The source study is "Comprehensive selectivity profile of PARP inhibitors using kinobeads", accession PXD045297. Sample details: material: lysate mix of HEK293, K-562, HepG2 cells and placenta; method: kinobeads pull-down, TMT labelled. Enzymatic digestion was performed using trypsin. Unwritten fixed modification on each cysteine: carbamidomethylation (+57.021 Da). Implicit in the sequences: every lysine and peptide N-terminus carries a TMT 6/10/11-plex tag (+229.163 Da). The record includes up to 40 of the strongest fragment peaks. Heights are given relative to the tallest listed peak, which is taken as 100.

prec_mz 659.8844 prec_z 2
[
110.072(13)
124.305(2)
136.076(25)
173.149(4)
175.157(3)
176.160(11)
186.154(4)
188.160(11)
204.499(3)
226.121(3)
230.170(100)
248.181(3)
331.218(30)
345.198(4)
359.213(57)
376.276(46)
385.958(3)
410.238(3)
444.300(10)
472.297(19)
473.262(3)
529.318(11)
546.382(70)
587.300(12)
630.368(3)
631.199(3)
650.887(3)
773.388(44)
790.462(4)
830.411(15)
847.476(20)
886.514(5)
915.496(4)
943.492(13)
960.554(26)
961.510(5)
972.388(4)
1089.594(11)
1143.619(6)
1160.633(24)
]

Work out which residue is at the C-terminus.
That is lysine (K).

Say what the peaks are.
230.170 -> intact tag | 331.218 -> a1 | 359.213 -> b1 | 376.276 -> y1 | 444.300 -> a2 | 472.297 -> b2 | 529.318 -> b3 | 546.382 -> y3 | 773.388 -> b5 | 830.411 -> b6 | 847.476 -> y6 | 915.496 -> a7 | 943.492 -> b7 | 960.554 -> y7

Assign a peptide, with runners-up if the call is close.
ELGEDGLK
Conf.: 98%
Alternative assignments: none

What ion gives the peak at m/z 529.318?
The annotation at m/z 529.318 is b3, which stands for the first 3 residues (ELG), charge 1+.

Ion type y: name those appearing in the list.
y1, y3, y6 and y7.

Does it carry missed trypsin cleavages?
Zero.

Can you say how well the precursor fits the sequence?
Using the theoretical m/z of 659.8846, one obtains an error of -0.2 ppm.